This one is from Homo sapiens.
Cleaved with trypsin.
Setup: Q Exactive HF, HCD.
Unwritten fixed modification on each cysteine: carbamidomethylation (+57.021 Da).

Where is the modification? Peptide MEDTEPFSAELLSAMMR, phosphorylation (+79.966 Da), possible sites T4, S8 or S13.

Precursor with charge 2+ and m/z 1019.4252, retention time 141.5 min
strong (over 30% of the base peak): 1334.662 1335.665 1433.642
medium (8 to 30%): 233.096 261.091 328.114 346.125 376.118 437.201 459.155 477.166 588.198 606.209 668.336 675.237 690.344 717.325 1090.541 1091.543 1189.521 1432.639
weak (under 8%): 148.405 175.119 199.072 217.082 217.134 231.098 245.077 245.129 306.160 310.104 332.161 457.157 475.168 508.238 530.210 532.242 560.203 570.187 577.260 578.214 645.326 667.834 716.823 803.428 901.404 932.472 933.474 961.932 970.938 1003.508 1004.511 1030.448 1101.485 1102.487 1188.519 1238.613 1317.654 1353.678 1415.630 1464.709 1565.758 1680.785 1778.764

Assigned site S13: MEDTEPFSAELLS(+79.97)AMMR. Compatible with y5 at 675.237, y7 at 901.404 and y9 at 1101.485: S13. Not compatible: S8. For b4 at 477.166, b5 at 606.209 and y5 at 675.237, S13 gives a match and placement on T4 gives none.

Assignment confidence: high
Peak identities: y1 (175.119), int(DT-H2O) (199.072), int(DT) (217.082), int(PF-CO) (217.134), int(TE) (231.098), a2 (233.096), int(ED) (245.077), int(PF) (245.129), b2 (261.091), y2 (306.160), int(EDT-H2O) (328.114), int(PFS) (332.161), int(EDT) (346.125), b3 (376.118), y3 (437.201), b4-H2O (459.155), int(EDTE) (475.168), b4 (477.166), y4 (508.238), int(PFSAE) (532.242), y5-H3PO4 (577.260), a5 (578.214), b5-H2O (588.198), b5 (606.209), int(PFSAEL) (645.326), y12-H3PO4++ (667.834), y5 (675.237), y6-H3PO4 (690.344), y12++ (716.823), y7-H3PO4 (803.428), y7 (901.404), y8-H3PO4 (932.472), y8-H3PO4 isotope (933.474), y9-H3PO4 (1003.508), y9-H3PO4 isotope (1004.511), y8 (1030.448), y10-H3PO4 (1090.541), y9 (1101.485), y9 isotope (1102.487), y10 (1188.519), y10 isotope (1189.521), y12-H3PO4 (1334.662), y12 (1432.639)